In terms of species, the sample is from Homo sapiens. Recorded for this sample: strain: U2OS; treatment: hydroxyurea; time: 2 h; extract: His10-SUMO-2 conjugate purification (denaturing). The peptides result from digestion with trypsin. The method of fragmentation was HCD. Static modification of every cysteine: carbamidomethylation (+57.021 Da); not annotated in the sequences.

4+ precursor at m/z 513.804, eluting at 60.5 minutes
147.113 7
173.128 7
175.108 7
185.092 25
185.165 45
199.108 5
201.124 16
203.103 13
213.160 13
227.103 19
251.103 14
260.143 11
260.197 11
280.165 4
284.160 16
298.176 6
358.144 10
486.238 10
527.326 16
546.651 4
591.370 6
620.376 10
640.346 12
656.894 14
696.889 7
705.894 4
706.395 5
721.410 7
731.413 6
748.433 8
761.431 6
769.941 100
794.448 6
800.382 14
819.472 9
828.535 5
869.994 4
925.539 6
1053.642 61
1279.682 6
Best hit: VLTTVPEMKPQGLRIEIK (99%)
Modified residues: none | Theoretical neutral mass: 2051.1813 Da | Explained intensity: 79% | Bonds covered: 11 of 17 | Protein match: NK-tumor recognition protein (NKTR, P30414) | Location: 1250-1267 | Measured neutral mass: 2051.187 Da | Stretches of unproven order: V1-L2, P10-Q11, G12-E16
Labelled peaks: y13++ (769.941), y9 (1053.642), a2 (185.165), internal TT-H2O (185.092), internal PE (227.103), internal TV (201.124), y9++ (527.326), y11++ (656.894), b2 (213.160), internal TT (203.103), y2 (260.197), internal MK (260.143), internal PEM (358.144), internal PEMK (486.238), y14++ (819.472), internal TV-CO (173.128), y12++ (721.410), internal TT-CO (175.108), y1 (147.113), internal TVP (298.176), y13-NH3++ (761.431), y10++ (591.370), internal PE-CO (199.108), y7 (828.535), y14+++ (546.651), y15++ (869.994), internal TVP-H2O (280.165)